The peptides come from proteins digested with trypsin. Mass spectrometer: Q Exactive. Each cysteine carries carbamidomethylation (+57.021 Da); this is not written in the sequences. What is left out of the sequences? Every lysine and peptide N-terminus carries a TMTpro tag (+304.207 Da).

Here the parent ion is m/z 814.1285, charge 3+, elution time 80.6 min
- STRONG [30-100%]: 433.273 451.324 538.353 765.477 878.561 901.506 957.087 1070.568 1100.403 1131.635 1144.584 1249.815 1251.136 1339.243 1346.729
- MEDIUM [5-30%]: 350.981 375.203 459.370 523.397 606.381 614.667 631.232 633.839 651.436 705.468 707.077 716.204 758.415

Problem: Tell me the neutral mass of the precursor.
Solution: Computed: 2439.364 Da. Method: (m/z − 1.00728) × 3.

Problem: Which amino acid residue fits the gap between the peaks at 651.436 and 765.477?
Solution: They sit 114.041 apart, and that matches asparagine (N) (residue mass 114.043).

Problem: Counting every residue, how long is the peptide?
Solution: It has 17 residues.

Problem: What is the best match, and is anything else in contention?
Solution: QPNSGIENFLASLNISK [very strong, 99%]

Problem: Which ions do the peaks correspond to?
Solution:
451.324	y1 +K
538.353	y2 +S
651.436	y3 +I
765.477	y4 +N
878.561	y5 +L
433.273	b1 +Q
901.506	b6
1144.584	b8 +EN
375.203	internal NFL